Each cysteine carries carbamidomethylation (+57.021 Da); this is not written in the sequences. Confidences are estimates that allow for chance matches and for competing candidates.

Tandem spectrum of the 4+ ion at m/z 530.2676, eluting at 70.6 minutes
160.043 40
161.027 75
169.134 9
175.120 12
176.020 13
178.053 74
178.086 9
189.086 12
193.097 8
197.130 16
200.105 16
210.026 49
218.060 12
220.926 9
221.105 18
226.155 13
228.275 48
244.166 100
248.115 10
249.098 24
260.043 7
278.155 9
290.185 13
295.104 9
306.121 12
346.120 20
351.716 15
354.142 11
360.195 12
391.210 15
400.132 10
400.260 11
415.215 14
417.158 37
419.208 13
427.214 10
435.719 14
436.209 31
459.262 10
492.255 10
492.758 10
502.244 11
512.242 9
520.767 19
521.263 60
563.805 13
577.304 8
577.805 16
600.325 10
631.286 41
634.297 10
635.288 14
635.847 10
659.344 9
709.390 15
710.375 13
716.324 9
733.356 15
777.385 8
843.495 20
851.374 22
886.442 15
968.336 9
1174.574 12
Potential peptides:
1. [Gln->pyro-Glu]-QHGITDVHIGLIGYAEHM[Oxidation]K - 0.98
Chemical formula: C94H144N26O28S | Calculated mass: 2117.0364 Da | Error: +2.3 ppm | Explained intensity: 24% | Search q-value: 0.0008 | Observed mass: 2117.041 Da
Fragment ions:
  221.11 a2
  249.10 b2
  306.12 b3
  391.21 a4
  419.21 b4
  436.21 b8++
  492.76 b9++
  502.24 b5-H2O
  521.26 b10++
  577.81 b11++
  631.29 y5
  635.29 b6
  716.32 b7-H2O
  851.37 y7

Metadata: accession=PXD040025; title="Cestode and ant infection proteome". Species sampled: Temnothorax nylanderi. Haemolymph in ammonium bicarbonate, reduced (DTT), alkylated (iodoacetamide), LysC/trypsin digested, C18 StageTip; nanoLC 50 cm C18, 90 min gradient, Orbitrap Exploris 480 Top20 DDA with HCD. Enzyme: trypsin. Fragmentation: HCD.